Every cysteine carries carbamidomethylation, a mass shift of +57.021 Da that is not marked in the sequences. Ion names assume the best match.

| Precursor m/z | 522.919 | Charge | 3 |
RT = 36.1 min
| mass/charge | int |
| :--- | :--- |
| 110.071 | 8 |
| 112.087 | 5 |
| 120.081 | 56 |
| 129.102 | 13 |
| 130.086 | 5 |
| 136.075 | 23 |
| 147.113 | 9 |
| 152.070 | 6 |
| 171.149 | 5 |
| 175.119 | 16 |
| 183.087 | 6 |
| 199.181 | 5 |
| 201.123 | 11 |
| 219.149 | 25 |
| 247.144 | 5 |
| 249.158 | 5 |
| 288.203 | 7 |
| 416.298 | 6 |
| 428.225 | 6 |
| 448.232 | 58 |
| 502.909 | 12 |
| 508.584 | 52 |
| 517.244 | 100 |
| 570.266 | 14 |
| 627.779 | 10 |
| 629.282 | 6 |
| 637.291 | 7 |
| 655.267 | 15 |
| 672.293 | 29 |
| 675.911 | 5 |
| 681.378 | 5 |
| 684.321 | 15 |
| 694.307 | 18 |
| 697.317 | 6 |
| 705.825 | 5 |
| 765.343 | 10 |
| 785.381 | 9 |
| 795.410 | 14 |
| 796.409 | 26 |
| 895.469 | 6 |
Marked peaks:
- 112.087: Imm-R-17
- 136.075: Imm-Y
- 175.119: y1
- 428.225: b3
- 448.232: y7^2+
- 517.244: parent-17^3+
- 570.266: y9^2+
- 627.779: y10^2+
- 637.291: y4-17
- 655.267: b5-17
- 672.293: b5
- 684.321: y11^2+
- 694.307: y5-17
- 765.343: y6-17
- 785.381: b6
Top hit: (carb)-RLDEDLAGYCRR, 0.85
Backbone bonds with an ion: 6 of 11; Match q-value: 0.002; Protein: 2',3'-cyclic-nucleotide 3'-phosphodiesterase (Cnp, P16330); Organism: Mus musculus; Order taken from the database: E4-D5, A7-R11

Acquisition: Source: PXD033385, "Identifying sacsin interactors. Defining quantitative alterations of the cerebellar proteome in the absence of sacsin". Species in the dataset: Homo sapiens and Mus musculus. Conditions of this sample: strain: C57BL/6; material: cerebellum; genotype: wild type; extract: whole tissue lysate (8 M urea); method: Orbitrap Exploris 480. Digested with trypsin. The experiment used HCD for fragmentation.